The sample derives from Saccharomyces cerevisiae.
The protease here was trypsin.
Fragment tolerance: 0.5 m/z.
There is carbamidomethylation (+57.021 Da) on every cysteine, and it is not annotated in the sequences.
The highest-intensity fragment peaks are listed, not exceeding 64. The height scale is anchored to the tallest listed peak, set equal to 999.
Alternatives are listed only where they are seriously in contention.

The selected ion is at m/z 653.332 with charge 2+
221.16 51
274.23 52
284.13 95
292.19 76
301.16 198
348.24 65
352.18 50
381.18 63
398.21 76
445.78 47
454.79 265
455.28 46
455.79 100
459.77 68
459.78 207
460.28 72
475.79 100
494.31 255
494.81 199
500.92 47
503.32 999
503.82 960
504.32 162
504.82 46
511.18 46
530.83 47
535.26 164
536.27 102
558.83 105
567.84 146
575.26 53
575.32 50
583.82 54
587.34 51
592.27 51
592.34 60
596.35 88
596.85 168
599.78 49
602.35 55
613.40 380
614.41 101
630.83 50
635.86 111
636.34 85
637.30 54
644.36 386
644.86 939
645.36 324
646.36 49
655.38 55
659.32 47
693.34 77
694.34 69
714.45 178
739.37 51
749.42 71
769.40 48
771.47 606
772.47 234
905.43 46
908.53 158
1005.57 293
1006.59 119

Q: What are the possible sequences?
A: NGEPHGTPEIVR, probability 0.99

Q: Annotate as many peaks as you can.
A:
503.32 y9 2+
771.47 y7
644.36 prec-H2O 2+
613.40 y5
1005.57 y9
454.79 y8 2+
494.31 y9-H2O 2+
772.47 y7 isotope
301.16 b3
714.45 y6
535.26 b5
908.53 y8
567.84 y10 2+
1006.59 y9 isotope
558.83 y10-H2O 2+
614.41 y5 isotope
284.13 b3-NH3
596.35 y5-NH3 or y11 2+
693.34 b7
398.21 b4
381.18 b4-NH3
592.34 b6
575.26 b6-NH3
274.23 y2